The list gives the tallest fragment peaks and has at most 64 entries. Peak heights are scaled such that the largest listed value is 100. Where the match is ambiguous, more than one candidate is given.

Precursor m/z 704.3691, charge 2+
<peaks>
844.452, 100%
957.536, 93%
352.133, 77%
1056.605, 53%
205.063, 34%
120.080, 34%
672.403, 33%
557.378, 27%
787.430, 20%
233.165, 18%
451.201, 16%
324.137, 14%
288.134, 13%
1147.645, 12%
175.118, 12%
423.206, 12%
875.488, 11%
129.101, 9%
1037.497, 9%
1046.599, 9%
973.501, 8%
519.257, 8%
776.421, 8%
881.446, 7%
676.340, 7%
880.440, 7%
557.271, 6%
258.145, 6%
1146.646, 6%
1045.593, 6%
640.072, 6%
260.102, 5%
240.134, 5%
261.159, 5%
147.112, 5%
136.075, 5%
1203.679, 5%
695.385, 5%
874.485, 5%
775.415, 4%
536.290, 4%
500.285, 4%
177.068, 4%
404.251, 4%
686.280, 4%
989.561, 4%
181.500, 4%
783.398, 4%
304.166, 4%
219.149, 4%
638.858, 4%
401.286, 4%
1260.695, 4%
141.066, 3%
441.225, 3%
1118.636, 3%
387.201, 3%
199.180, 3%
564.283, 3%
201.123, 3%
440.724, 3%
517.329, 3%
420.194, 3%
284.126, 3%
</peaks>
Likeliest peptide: M[+15.9949]GFVLGN[+0.9840]DGVLLR (confident)
PTMs: oxidation on M1 and deamidation on N7
Formula: C62H102N16O19S
Cleavages seen: 10 of 12
Source protein: Photosynthesis system II assembly factor Ycf48/Hcf136-like domain-containing protein (KIW84_074030, A0A9D4ZY36)
Species: Pisum sativum
Residues the ladder does not order: G9-V10
Labelled peaks:
ion	m/z
F immonium	120.080
b2-CH4SO	141.066
y1	175.118
a2	177.068
b2	205.063
b3-CH4SO	288.134
int GFV	304.166
a3	324.137
b3	352.133
b4-CH4SO	387.201
y3	401.286
a4	423.206
b4	451.201
b5-CH4SO	500.285
a5	536.290
y5	557.378
b5	564.283
y6	672.403
y7	787.430
y8	844.452
y9	957.536
y10	1056.605
y11	1203.679
y12	1260.695

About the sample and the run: The biological material was derived from Lathyrus oleraceus. The sample: material: chloroplast membrane fraction; extract: sucrose gradient membrane fraction, in-gel tryptic digest. The proteins underwent trypsin digestion. The peptides were measured on Orbitrap Eclipse.